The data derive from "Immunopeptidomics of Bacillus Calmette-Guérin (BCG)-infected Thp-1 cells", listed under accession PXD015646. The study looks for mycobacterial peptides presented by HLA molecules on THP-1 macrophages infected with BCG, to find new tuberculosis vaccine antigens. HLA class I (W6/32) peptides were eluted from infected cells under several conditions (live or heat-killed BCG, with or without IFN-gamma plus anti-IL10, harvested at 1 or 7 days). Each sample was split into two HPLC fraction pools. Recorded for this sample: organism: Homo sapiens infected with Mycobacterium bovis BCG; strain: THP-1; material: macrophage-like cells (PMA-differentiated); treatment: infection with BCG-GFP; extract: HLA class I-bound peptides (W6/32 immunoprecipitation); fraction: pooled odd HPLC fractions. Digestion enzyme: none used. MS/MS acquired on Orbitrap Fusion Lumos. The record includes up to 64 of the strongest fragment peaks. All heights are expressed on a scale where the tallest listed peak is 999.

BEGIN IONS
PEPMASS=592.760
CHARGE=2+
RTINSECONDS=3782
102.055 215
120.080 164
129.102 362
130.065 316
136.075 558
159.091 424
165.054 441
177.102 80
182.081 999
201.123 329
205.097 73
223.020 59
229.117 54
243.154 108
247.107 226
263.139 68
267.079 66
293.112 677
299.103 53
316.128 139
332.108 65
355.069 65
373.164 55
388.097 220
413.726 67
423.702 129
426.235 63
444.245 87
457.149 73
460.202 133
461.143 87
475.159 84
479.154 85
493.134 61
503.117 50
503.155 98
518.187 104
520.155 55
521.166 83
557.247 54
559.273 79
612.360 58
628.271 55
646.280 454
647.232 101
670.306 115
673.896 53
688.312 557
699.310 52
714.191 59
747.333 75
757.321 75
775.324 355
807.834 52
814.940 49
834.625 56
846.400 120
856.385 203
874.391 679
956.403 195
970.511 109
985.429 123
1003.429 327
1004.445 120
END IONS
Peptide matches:
* DLKSDEWEY (0.99)
Modifications: none; Intensity explained: 56%; Backbone bonds with an ion: 6 of 8; Protein: BAG family molecular chaperone regulator 5 (BAG5, Q9UL15)
What each peak is: y1 (182.08), y7 (956.40), b2 (229.12), b4 (444.25), b5 (559.27), b6 (688.31), b7 (874.39), b8 (1003.43), y2-H2O (293.11), b4-H2O (426.24), b6-H2O (670.31), b7-H2O (856.39), b8-H2O (985.43), a2 (201.12), a7 (846.40), int EW (316.13), int SDE (332.11), int KSDE (460.20), int SDEW (518.19), Imm-E (102.06), Imm-Y (136.08), Imm-W (159.09)